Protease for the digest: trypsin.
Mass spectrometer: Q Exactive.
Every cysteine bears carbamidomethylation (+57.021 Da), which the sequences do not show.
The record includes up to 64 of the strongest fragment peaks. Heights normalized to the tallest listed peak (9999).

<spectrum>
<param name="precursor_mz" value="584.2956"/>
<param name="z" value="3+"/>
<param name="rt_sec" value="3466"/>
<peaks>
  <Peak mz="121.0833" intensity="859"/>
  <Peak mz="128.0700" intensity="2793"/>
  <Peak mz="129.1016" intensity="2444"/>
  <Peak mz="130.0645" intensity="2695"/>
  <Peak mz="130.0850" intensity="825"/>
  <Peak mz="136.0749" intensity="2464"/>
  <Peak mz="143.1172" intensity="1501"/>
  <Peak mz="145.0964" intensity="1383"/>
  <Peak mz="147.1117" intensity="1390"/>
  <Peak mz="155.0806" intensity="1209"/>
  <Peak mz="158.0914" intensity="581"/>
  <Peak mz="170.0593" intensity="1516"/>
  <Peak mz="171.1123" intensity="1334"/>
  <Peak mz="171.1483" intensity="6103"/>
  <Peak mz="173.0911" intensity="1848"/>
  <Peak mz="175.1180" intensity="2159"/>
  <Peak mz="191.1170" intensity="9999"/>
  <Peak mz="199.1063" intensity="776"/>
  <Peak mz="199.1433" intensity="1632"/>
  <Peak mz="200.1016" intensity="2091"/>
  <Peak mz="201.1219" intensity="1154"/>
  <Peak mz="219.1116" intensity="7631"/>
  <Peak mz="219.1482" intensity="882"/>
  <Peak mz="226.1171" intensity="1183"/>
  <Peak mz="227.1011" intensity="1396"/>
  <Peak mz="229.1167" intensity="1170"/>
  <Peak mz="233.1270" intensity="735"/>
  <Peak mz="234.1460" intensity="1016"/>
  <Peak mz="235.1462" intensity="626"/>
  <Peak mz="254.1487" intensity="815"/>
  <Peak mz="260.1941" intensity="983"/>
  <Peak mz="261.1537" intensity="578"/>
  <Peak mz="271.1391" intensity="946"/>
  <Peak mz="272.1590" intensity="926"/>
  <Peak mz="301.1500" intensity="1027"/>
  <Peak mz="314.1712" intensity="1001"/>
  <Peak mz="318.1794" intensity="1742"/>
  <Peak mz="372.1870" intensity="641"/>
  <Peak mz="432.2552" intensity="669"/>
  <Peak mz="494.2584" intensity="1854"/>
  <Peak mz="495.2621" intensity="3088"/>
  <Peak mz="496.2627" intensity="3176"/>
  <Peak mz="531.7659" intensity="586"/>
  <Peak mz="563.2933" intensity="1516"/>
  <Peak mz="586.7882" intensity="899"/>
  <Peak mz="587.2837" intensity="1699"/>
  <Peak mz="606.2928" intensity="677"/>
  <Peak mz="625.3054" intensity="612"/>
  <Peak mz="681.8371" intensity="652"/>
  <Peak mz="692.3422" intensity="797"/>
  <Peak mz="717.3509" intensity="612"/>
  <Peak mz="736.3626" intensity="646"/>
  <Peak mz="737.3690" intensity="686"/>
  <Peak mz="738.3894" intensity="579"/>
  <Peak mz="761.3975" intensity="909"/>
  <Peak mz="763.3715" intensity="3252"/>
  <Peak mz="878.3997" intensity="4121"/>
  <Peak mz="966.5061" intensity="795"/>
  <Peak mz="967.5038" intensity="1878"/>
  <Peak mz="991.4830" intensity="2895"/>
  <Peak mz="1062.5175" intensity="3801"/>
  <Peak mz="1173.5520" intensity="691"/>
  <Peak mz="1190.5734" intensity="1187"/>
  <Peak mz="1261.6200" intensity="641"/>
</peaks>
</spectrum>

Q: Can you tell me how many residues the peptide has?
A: The peptide is 16 residues long.

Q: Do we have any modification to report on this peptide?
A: None to report.

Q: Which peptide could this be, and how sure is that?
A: AFVATAQALDAEMKER (high)

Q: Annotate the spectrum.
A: internal VA-CO = 143.1172 | internal AT-CO = 145.0964 | internal AT-H2O = 155.0806 | y1-NH3 = 158.0914 | internal VA = 171.1123 | internal AT = 173.0911 | y1 = 175.1180 | a2 = 191.1170 | internal AQ = 200.1016 | internal LD-CO = 201.1219 | b2 = 219.1116 | internal LD = 229.1167 | internal VAT-H2O = 254.1487 | internal AQA = 271.1391 | internal VAT = 272.1590 | internal TAQ = 301.1500 | b3 = 318.1794 | internal ATAQ = 372.1870 | y3 = 432.2552 | y9++ = 531.7659 | y4 = 563.2933 | y10-H2O++ = 586.7882 | y10-NH3++ = 587.2837 | y12++ = 681.8371 | y5 = 692.3422 | y13++ = 717.3509 | y6 = 763.3715 | y7 = 878.3997 | y8 = 991.4830 | y9 = 1062.5175 | y10-NH3 = 1173.5520 | y10 = 1190.5734 | y11 = 1261.6200

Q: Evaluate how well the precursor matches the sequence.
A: Calc. m/z 584.2979, error -4.0 ppm.

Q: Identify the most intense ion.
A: You are looking at a2 at m/z 191.1170, which corresponds to the first 2 residues (AF), charge 1+, minus CO.

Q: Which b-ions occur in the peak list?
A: b2 and b3.